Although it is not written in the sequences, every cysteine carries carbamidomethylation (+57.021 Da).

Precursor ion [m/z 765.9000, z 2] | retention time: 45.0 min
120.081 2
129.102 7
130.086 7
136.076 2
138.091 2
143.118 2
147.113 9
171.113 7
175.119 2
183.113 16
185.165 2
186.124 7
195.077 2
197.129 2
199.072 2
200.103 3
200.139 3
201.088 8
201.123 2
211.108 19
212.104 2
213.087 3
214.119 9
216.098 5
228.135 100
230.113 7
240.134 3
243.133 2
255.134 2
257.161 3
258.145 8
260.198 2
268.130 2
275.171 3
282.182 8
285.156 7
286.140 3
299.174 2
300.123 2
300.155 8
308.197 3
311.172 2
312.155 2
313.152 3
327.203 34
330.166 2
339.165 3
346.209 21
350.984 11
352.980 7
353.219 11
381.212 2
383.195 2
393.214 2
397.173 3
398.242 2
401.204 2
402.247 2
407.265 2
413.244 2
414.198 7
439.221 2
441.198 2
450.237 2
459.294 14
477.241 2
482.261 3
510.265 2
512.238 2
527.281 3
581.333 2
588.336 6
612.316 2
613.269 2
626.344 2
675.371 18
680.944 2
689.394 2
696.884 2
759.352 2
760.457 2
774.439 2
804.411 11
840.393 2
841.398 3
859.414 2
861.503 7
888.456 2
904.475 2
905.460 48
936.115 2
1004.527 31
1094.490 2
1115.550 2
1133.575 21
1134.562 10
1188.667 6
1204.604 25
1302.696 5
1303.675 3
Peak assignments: 147.11: y1 +K, 275.17: y2 +Q, 346.21: y3 +A, 459.29: y4 +I, 588.34: y5 +E, 675.37: y6 +S, 804.41: y7 +Q[Deamidated], 905.46: y8 +T, 1004.53: y9 +V, 1133.58: y10 +E, 1204.60: y11 +A, 1303.68: y12 +V, 228.14: b2 +LN, 327.20: b3 +V, 398.24: b4 +A, 527.28: b5 +E, 129.10: y1-H2O, 130.09: y1-NH3, 257.16: y2-H2O, 258.15: y2-NH3, 1115.55: y10-H2O, 211.11: b2-NH3, 381.21: b4-NH3, 200.14: a2, 143.12: internal VA-CO, 171.11: internal VA, 183.11: internal VT-H2O, 186.12: internal NV-CO, 200.10: internal AQ, 201.09: internal AE, 201.12: internal VT, 214.12: internal NV, 243.13: internal EI, 285.16: internal NVA, 300.16: internal VAE, 312.16: internal EVT-H2O, 330.17: internal EVT, 401.20: internal AEVT, 414.20: internal NVAE
Proposed peptide: LNVAEVTQ[Deamidated]SEIAQK
Est. probability: 0.90
Close rivals: n/a
PTMs: deamidation on Q8
Monoisotopic mass: 1529.7937 Da
Mass error: -5.4 ppm
Explained intensity: 72%
Bond coverage: 12 of 13
Source protein: Alpha-parvin (PARVA, Q9NVD7)
Organism: Homo sapiens
Residues whose order the peaks leave open: L1-N2

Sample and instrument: Organism: Homo sapiens. Protein digestion was performed with trypsin. Fragmentation | HCD.